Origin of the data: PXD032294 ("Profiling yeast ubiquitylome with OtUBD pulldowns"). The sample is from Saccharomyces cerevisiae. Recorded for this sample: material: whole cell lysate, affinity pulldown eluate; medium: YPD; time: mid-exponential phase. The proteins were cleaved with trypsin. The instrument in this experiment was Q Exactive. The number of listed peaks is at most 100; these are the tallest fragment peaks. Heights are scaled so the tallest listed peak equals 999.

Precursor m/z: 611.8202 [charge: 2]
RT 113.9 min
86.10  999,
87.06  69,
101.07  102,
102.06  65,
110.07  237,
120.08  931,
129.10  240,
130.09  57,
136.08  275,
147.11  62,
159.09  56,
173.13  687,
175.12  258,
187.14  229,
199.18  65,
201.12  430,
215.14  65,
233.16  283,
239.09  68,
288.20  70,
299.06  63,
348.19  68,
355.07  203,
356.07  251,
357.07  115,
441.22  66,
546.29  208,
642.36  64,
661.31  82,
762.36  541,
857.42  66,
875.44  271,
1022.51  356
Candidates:
1. SLFLTDEEIR 99%
PTMs: none
Chemical formula: C54H87N13O19
Cleavages seen: 7 of 9
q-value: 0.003
Taxon: Saccharomyces cerevisiae
Cleavage: one end was not made by the enzyme
Residues the ladder does not order: S1-L2
Explained peaks: 86.10 immonium L/I; 102.06 immonium E; 120.08 immonium F; 173.13 a2; 175.12 y1; 187.14 int. LT-28; 201.12 b2; 215.14 int. LT; 288.20 y2; 348.19 b3; 546.29 y4; 661.31 y5; 762.36 y6; 875.44 y7; 1022.51 y8